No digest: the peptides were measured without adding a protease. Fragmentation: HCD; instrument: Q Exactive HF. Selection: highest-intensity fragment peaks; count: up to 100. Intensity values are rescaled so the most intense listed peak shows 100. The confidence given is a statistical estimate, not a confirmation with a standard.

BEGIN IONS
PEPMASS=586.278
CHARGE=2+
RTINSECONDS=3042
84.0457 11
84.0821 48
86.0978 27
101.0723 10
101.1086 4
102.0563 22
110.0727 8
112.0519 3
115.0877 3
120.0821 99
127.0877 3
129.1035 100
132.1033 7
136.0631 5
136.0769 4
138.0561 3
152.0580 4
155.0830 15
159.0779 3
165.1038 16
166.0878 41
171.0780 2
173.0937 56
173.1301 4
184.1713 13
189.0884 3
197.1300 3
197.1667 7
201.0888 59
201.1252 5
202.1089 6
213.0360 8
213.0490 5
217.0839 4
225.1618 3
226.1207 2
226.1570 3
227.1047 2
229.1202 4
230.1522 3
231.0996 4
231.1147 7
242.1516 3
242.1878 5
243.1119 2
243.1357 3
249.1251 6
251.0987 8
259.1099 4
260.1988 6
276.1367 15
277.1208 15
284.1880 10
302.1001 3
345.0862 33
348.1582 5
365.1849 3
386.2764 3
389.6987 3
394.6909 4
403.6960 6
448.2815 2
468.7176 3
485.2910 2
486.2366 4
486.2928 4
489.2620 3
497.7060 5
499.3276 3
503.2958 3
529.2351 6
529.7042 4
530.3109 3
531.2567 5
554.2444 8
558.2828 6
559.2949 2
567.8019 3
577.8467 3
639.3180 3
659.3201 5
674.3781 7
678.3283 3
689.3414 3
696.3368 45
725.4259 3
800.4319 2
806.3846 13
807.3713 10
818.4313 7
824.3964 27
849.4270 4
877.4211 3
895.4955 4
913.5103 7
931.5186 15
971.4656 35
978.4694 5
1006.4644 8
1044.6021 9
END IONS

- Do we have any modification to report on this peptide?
  None to report.

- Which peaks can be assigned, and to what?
  84.05 (imm. E-H2O), 101.07 (imm. Q), 102.06 (imm. E), 120.08 (imm. F), 166.09 (y1+), 171.08 (internal-ST-H2O), 173.09 (a2+), 189.09 (internal-ST), 201.09 (b2+), 231.10 (internal-TE), 276.14 (internal-FQ), 277.12 (y2-H2O+), 348.16 (b3+), 403.70 (y7-H2O++), 486.24 (y8++), 489.26 (internal-FQGR), 639.32 (y5+), 678.33 (y6-H2O+), 689.34 (b6+), 696.34 (y6+), 806.38 (y7-H2O+), 807.37 (y7-NH3+), 824.40 (y7+), 849.43 (a8+), 877.42 (b8+), 971.47 (y8+), 978.47 (a9+), 1006.46 (b9+)

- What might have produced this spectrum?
  * AEFQGRSTEF [99%]
Likely interfering peptide: KLLGSPESTKL/2 at m/z 586.85, with 132.10 (y1+), 242.19 (b2+), 260.20 (y2+), 448.28 (y4+), 499.33 (b5+), 674.38 (y6+), 725.43 (b7+), 818.43 (y8+), 913.51 (b9+), 931.52 (y9+), 1044.60 (y10+)